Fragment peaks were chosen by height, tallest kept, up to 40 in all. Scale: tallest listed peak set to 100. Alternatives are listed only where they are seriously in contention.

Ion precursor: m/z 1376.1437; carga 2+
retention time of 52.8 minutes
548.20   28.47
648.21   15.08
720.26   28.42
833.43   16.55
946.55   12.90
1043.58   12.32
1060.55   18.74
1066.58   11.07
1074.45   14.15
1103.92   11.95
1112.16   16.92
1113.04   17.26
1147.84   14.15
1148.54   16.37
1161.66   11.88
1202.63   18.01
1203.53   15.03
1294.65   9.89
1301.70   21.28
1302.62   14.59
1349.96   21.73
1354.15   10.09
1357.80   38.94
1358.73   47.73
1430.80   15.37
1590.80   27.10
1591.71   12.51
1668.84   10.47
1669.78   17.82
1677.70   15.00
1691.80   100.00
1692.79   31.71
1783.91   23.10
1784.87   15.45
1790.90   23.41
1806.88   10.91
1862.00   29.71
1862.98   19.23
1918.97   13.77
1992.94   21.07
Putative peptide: AKNSAGTEMAVTC(cam)EVQQLLGDNC(cam)VR (99%)
Mods: carbamidomethylation on C13 and carbamidomethylation on C23
Mass error: -2.1 ppm
Explained intensity: 65%
Order not fixed by the main ion series: A1-G6, T7-E8, G20-D21, N22-R25
Assigned peaks:
1691.80 y14+
1692.79 y14+ M+1
1862.00 y16+
548.20 y4+
720.26 y6+
1590.80 y13+
1790.90 y15+
1301.70 y11+
1992.94 y17+
1862.98 y16+ M+1
1060.55 b11+
1202.63 y10+
1112.16 y19++
833.43 y7+
1430.80 y12+
1203.53 y10+ M+1
1677.70 b16+
1302.62 y11+ M+1
1074.45 y9+
1918.97 b18+
946.55 y8+
1591.71 y13+ M+1
1043.58 b11-NH3+
1161.66 b12+

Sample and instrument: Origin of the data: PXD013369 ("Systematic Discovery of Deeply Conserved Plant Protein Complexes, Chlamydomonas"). The sample was prepared from Chlamydomonas reinhardtii. Co-fractionation mass spectrometry (CF-MS) of Chlamydomonas reinhardtii native protein extracts, used to find conserved plant protein complexes. Whole-organism extract of strain UTEX 90 was separated by size exclusion and by ion exchange chromatography. An attempted nuclear extract of the cell-wall-less strain UTEX 2337 was separated by size exclusion. Each fraction was analysed by LC-MS/MS. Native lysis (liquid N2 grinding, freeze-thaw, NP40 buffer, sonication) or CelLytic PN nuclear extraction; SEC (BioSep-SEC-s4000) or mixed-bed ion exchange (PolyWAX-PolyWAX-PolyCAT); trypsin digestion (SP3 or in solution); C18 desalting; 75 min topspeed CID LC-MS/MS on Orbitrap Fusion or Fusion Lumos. The sample: run type: fraction series; material: whole cells; fraction: 50. Digestion was done with trypsin. Fragmentation was done with CID. The fragment scans are low resolution (about ±0.5 m/z).